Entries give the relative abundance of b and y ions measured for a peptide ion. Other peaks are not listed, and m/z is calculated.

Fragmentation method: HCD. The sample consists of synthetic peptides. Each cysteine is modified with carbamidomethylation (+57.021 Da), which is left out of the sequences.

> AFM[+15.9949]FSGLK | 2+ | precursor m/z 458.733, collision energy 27
147.113 -> 14 "y1"; 219.113 -> 29 "b2"; 260.197 -> 4 "y2";
317.218 -> 8 "y3"; 349.681 -> 11 "y6++"; 366.148 -> 8 "b3";
404.250 -> 12 "y4"; 423.215 -> 51 "y7++"; 551.319 -> 52 "y5";
698.354 -> 100 "y6"; 845.423 -> 7 "y7"

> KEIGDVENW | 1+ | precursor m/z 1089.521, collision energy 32
205.097 -> 10 "y1"; 258.145 -> 21 "b2"; 319.140 -> 22 "y2";
371.229 -> 40 "b3"; 428.250 -> 15 "b4"; 543.277 -> 100 "b5";
642.346 -> 77 "b6"; 771.388 -> 69 "b7"; 832.384 -> 14 "y7";
885.431 -> 43 "b8"

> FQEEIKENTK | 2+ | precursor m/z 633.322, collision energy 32
147.113 -> 12 "y1"; 248.160 -> 8 "y2"; 276.134 -> 78 "b2";
310.174 -> 1 "y5++"; 362.203 -> 15 "y3"; 366.716 -> 2 "y6++";
405.177 -> 16 "b3"; 431.237 -> 1 "y7++"; 491.246 -> 25 "y4";
495.759 -> 11 "y8++"; 534.219 -> 13 "b4"; 559.788 -> 20 "y9++";
619.341 -> 41 "y5"; 647.304 -> 3 "b5"; 732.425 -> 28 "y6";
775.398 -> 1 "b6"; 861.468 -> 33 "y7"; 904.441 -> 3 "b7";
990.510 -> 100 "y8"; 1018.484 -> 3 "b8"; 1118.569 -> 3 "y9"

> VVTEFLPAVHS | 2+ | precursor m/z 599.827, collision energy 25
106.050 -> 1 "y1"; 199.144 -> 88 "b2"; 243.109 -> 24 "y2";
255.637 -> 1 "y5++"; 300.192 -> 21 "b3"; 342.177 -> 5 "y3";
385.713 -> 2 "y7++"; 413.214 -> 3 "y4"; 429.234 -> 11 "b4";
450.235 -> 1 "y8++"; 500.759 -> 29 "y9++"; 510.267 -> 100 "y5";
547.306 -> 1 "b10++"; 550.293 -> 3 "y10++"; 576.303 -> 8 "b5";
623.351 -> 31 "y6"; 689.387 -> 5 "b6"; 770.420 -> 44 "y7";
786.440 -> 1 "b7"; 857.477 -> 1 "b8"; 899.462 -> 15 "y8";
956.545 -> 1 "b9"; 1000.510 -> 62 "y9"; 1099.578 -> 2 "y10"

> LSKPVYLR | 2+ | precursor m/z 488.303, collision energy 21
175.119 -> 2 "y1"; 201.123 -> 5 "b2"; 288.203 -> 1 "y2";
324.197 -> 3 "y5++"; 329.218 -> 11 "b3"; 388.245 -> 45 "y6++";
426.271 -> 1 "b4"; 431.761 -> 19 "y7++"; 451.266 -> 2 "y3";
525.340 -> 1 "b5"; 550.335 -> 2 "y4"; 647.388 -> 100 "y5";
688.403 -> 1 "b6"; 775.482 -> 5 "y6"; 862.515 -> 3 "y7"

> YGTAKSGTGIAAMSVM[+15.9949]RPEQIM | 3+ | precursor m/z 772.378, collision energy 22
150.058 -> 14 "y1"; 263.142 -> 22 "y2"; 387.202 -> 2 "y6++";
468.743 -> 5 "b10++"; 504.261 -> 22 "b11++"; 510.254 -> 3 "y8++";
521.272 -> 2 "b5"; 539.780 -> 33 "b12++"; 553.770 -> 4 "y9++";
605.300 -> 11 "b13++"; 617.296 -> 17 "y5"; 619.291 -> 10 "y10++";
654.809 -> 3 "y11++"; 690.328 -> 7 "y12++"; 698.350 -> 6 "b15++";
766.373 -> 20 "b8"; 773.397 -> 17 "y6"; 823.394 -> 4 "b9";
849.919 -> 50 "b17++"; 898.445 -> 2 "b18++"; 920.433 -> 28 "y7";
936.479 -> 11 "b10"; 962.966 -> 20 "b19++"; 1007.516 -> 12 "b11";
1019.501 -> 25 "y8"; 1026.996 -> 100 "b20++"; 1076.532 -> 14 "y21++";
1078.553 -> 15 "b12"; 1083.538 -> 29 "b21++"; 1106.533 -> 21 "y9";
1237.574 -> 8 "y10"

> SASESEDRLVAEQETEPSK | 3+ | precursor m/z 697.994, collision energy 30
147.113 -> 12 "y1"; 159.076 -> 61 "b2"; 234.145 -> 9 "y2";
246.108 -> 13 "b3"; 331.198 -> 87 "y3"; 375.151 -> 3 "b4";
409.698 -> 5 "y7++"; 431.680 -> 6 "b8++"; 460.240 -> 8 "y4";
474.219 -> 8 "y8++"; 488.223 -> 7 "b9++"; 537.757 -> 3 "b10++";
561.288 -> 21 "y5"; 573.275 -> 4 "b11++"; 690.330 -> 21 "y6";
693.865 -> 9 "y12++"; 751.378 -> 12 "y13++"; 815.900 -> 15 "y14++";
818.389 -> 19 "y7"; 859.416 -> 69 "y15++"; 862.354 -> 9 "b8";
923.937 -> 26 "y16++"; 947.432 -> 17 "y8"; 967.453 -> 100 "y17++";
975.438 -> 13 "b9"; 1002.971 -> 6 "y18++"; 1018.469 -> 28 "y9";
1074.506 -> 9 "b10"; 1117.537 -> 5 "y10"; 1145.543 -> 7 "b11";
1274.586 -> 3 "b12"

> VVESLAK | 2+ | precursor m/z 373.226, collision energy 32
147.113 -> 63 "y1"; 199.144 -> 37 "b2"; 218.150 -> 100 "y2";
331.234 -> 25 "y3"; 418.266 -> 45 "y4"; 547.309 -> 86 "y5";
646.377 -> 55 "y6"

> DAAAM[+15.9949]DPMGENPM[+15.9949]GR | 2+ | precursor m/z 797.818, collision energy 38
175.119 -> 9 "y1"; 187.071 -> 71 "b2"; 232.140 -> 16 "y2";
258.108 -> 100 "b3"; 329.146 -> 32 "b4"; 476.229 -> 26 "y4";
502.718 -> 13 "y9++"; 590.271 -> 18 "y5"; 719.314 -> 5 "y6";
776.336 -> 25 "y7"; 907.376 -> 11 "y8"; 1004.429 -> 50 "y9";
1119.456 -> 13 "y10"

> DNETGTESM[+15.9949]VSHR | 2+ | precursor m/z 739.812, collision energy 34
175.119 -> 34 "y1"; 230.077 -> 100 "b2"; 312.178 -> 20 "y2";
359.120 -> 39 "b3"; 399.210 -> 48 "y3"; 625.278 -> 23 "y11++";
732.346 -> 38 "y6"; 861.388 -> 29 "y7"; 1019.457 -> 78 "y9";
1120.505 -> 63 "y10"

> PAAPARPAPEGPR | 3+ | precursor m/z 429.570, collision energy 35
169.097 -> 26 "b2"; 175.119 -> 8 "y1"; 240.134 -> 9 "b3";
272.172 -> 3 "y2"; 278.148 -> 1 "y5++"; 282.666 -> 2 "b6++";
329.193 -> 17 "y3"; 408.224 -> 1 "b5"; 475.762 -> 3 "y9++";
524.288 -> 49 "y10++"; 555.289 -> 4 "y5"; 559.807 -> 57 "y11++";
595.325 -> 100 "y12++"; 723.378 -> 17 "y7"

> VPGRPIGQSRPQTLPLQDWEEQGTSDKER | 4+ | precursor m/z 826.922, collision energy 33
175.119 -> 12 "y1"; 197.128 -> 1 "b2"; 216.632 -> 2 "y3++";
304.162 -> 3 "y2"; 317.661 -> 2 "y5++"; 339.208 -> 4 "b7++";
368.185 -> 3 "y6++"; 396.696 -> 7 "y7++"; 410.251 -> 5 "b4";
432.257 -> 15 "y3"; 460.725 -> 5 "y8++"; 496.620 -> 5 "b14+++";
524.804 -> 3 "b10++"; 525.247 -> 4 "y9++"; 528.970 -> 2 "b15+++";
547.283 -> 4 "y4"; 589.768 -> 5 "y10++"; 634.315 -> 11 "y5";
637.360 -> 2 "b12++"; 682.807 -> 6 "y11++"; 687.884 -> 9 "b13++";
735.363 -> 9 "y6"; 744.426 -> 52 "b14++"; 792.385 -> 41 "y7";
849.494 -> 30 "b16++"; 857.442 -> 4 "b23+++"; 909.419 -> 3 "y15++";
913.523 -> 20 "b17++"; 920.443 -> 21 "y8"; 971.037 -> 100 "b18++";
1048.601 -> 2 "b10"; 1049.486 -> 21 "y9"; 1064.077 -> 19 "b19++";
1128.598 -> 12 "b20++"; 1178.528 -> 14 "y10"; 1193.119 -> 8 "b21++";
1364.608 -> 2 "y11"; 1479.635 -> 3 "y12"

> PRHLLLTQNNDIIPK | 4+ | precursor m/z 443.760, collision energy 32
147.113 -> 16 "y1"; 244.162 -> 100 "b6+++"; 244.166 -> 100 "y2";
252.656 -> 6 "b4++"; 254.161 -> 7 "b2"; 309.198 -> 21 "b5++";
357.250 -> 20 "y3"; 365.740 -> 20 "b6++"; 391.220 -> 14 "b3";
416.264 -> 13 "b7++"; 470.334 -> 6 "y4"; 480.293 -> 9 "b8++";
504.304 -> 21 "b4"; 537.314 -> 5 "b9++"; 585.361 -> 7 "y5";
617.388 -> 33 "b5"; 651.849 -> 7 "b11++"; 699.404 -> 3 "y6";
730.472 -> 22 "b6"; 831.520 -> 4 "b7"

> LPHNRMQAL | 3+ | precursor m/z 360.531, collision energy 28
132.102 -> 82 "y1"; 203.139 -> 17 "y2"; 211.144 -> 21 "b2";
309.673 -> 8 "y5++"; 309.677 -> 8 "b5++"; 348.203 -> 8 "b3";
375.197 -> 17 "b6++"; 435.224 -> 26 "y7++"; 439.227 -> 100 "b7++";
474.745 -> 35 "b8++"; 483.751 -> 29 "y8++"; 732.382 -> 26 "y6";
869.441 -> 11 "y7"